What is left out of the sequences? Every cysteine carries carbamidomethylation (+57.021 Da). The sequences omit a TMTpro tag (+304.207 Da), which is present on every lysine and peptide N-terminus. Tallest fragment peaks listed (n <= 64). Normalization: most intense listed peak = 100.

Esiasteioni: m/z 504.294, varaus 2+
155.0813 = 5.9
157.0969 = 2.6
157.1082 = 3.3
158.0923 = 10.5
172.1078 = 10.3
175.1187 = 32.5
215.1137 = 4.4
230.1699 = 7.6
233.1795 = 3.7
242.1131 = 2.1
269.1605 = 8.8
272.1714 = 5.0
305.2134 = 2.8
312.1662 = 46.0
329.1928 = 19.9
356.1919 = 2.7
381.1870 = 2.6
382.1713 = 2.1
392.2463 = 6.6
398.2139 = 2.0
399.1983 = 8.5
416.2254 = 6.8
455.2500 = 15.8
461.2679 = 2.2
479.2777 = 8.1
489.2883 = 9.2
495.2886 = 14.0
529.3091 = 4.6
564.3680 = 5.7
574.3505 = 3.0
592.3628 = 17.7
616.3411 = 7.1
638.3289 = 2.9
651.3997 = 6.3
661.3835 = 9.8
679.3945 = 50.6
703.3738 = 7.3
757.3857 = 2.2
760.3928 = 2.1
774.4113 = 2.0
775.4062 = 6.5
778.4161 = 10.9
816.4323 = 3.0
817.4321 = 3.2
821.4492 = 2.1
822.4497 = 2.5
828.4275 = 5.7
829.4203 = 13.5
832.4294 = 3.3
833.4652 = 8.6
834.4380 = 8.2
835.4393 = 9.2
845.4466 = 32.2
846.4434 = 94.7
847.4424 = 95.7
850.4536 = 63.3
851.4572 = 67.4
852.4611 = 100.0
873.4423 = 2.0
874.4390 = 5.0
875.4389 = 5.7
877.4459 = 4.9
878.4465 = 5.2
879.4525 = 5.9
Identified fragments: 175.1187 -> y1+, 329.1928 -> y3+, 416.2254 -> y4+, 529.3091 -> y5+, 616.3411 -> y6+, 392.2463 -> b1+, 479.2777 -> b2+, 592.3628 -> b3+, 679.3945 -> b4+, 833.4652 -> b6+, 157.1082 -> y1-H2O+, 158.0923 -> y1-NH3+, 215.1137 -> y2-NH3+, 312.1662 -> y3-NH3+, 398.2139 -> y4-H2O+, 399.1983 -> y4-NH3+, 461.2679 -> b2-H2O+, 574.3505 -> b3-H2O+, 661.3835 -> b4-H2O+, 564.3680 -> a3+, 651.3997 -> a4+, 495.2886 -> prec-H2O++, 242.1131 -> SPG internal, 305.2134 -> cleaved tag
Peptide candidates: {"SSLSPGR": "99%"}
Mods: only the fixed ones; Molecular formula: C36[13C]7H75N11[15N]2O14; Bond coverage: 5 of 6

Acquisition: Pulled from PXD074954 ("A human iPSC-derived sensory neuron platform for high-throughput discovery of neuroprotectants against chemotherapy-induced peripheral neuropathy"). The sample under study is from Homo sapiens. Sample conditions: run type: fraction series; extract: Fe-NTA phosphopeptide enrichment; fraction: 11. Digestion protease: trypsin. Spectra from Orbitrap Ascend, fragmentation method HCD.